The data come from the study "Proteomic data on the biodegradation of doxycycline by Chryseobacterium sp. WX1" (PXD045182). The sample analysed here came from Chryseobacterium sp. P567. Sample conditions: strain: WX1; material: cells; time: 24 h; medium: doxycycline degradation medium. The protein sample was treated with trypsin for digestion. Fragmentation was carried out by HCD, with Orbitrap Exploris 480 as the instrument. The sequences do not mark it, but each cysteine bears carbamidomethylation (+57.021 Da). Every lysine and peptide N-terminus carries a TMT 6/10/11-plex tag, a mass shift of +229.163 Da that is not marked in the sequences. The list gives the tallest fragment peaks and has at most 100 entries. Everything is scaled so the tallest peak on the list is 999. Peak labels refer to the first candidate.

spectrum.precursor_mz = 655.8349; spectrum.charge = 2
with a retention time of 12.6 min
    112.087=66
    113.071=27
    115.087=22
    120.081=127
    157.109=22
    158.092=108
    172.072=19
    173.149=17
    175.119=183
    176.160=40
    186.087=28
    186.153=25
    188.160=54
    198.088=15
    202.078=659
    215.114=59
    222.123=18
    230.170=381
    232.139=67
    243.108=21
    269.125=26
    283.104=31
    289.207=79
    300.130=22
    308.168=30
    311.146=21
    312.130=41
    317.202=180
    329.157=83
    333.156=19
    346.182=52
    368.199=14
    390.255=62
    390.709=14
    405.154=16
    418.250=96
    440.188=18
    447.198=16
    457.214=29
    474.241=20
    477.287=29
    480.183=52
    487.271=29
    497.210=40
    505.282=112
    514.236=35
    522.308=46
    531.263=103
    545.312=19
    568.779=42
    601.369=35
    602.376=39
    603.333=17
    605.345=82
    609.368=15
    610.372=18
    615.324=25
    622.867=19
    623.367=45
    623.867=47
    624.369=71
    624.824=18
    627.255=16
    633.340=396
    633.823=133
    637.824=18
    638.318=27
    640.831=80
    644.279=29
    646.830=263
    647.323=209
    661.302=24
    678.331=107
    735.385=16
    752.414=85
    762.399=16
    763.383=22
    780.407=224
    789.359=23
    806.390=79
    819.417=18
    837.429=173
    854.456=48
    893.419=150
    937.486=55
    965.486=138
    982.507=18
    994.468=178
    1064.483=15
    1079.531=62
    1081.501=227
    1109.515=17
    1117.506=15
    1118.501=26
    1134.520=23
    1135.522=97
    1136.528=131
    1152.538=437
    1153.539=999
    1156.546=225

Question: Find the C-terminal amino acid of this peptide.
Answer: Arginine, symbol R.

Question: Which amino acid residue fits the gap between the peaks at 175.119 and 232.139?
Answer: The separation is 57.020, consistent with glycine (G) at residue mass 57.021.

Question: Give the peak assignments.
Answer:
b4 633.340
tag ion 230.170
parent-H2O++ 646.830
b5 780.407
parent-NH3++ 647.323
y1 175.119
b1 317.202
y9 994.468
b6 837.429
y8 893.419
b7 965.486
imm. F 120.081
b3 505.282
y1-NH3 158.092
y6 678.331
y5 531.263
b2 418.250
a5 752.414
y3-NH3 329.157
a4 605.345
a1 289.207
y7 806.390
y2 232.139
imm. R-NH3 112.087
a2 390.255
b8 1079.531
y2-NH3 215.114
y3 346.182
y5-NH3 514.236
b3-H2O 487.271
y4-NH3 457.214
a3 477.287
int(GQ) 186.087
b4-H2O 615.324
y6-NH3 661.302
y7-NH3 789.359
b5-NH3 763.383
y1-H2O 157.109
int(GQN) 300.130
int(QN) 243.108
y4 474.241
int(QFG) 333.156
int(NG) 172.072
b6-H2O 819.417
b5-H2O 762.399
int(FGQN) 447.198

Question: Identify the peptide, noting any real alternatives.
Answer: STSQFGQNGR [0.99]

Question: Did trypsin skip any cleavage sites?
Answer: Zero missed sites.

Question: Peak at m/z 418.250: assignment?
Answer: Ion b2 is the peak at m/z 418.250: the first 2 residues (ST), charge 1+.

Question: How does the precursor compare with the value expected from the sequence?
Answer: The mass error is -1.9 ppm, as the calculated m/z is 655.8362.